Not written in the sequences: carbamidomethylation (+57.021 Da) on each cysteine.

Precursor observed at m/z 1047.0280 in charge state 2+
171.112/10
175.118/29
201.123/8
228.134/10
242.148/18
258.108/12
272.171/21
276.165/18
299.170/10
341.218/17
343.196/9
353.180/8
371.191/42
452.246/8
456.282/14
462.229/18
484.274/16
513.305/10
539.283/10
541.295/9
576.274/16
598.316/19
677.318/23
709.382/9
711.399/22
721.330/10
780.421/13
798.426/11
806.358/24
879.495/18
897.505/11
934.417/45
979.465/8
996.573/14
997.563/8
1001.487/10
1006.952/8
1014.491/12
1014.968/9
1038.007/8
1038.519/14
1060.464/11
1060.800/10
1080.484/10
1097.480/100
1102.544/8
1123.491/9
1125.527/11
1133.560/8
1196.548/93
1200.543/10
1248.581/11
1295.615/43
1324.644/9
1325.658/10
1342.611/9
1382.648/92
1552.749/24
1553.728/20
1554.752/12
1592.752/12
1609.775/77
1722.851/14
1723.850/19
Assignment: LGAELGK[+42.0106]SVVYQETNGETR
ID confidence: confident, 99%
Matched intensity: 75%
Bonds covered: 16 of 18
Organism: Homo sapiens
Measured neutral mass: 2092.041 Da
Residues whose order the peaks leave open: L1-G2, G16-E17
Peak identities:
171.112: b2
175.118: y1
228.134: internal GK[+42.0106]
242.148: b3
258.108: internal QE
276.165: y2
341.218: internal LGK[+42.0106]
343.196: a4
353.180: b4-H2O
371.191: b4
456.282: a5
462.229: y4
484.274: b5
513.305: a6
541.295: b6
576.274: y5
677.318: y6
711.399: b7
780.421: b8-H2O
798.426: b8
806.358: y7
879.495: b9-H2O
897.505: b9
934.417: y8
996.573: b10
1038.519: p-NH3^2
1097.480: y9
1196.548: y10
1295.615: y11
1382.648: y12
1552.749: y13
1592.752: y14-NH3
1609.775: y14
1722.851: y15
1723.850: y15 M+1

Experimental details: The sample derives from Homo sapiens. Experimental condition: run type: fraction series; strain: Jurkat; material: cell lysate; extract: ubiquitinated peptides (COFRADIC enrichment); method: Q Exactive. Enzyme: trypsin. MS/MS fragmentation: HCD.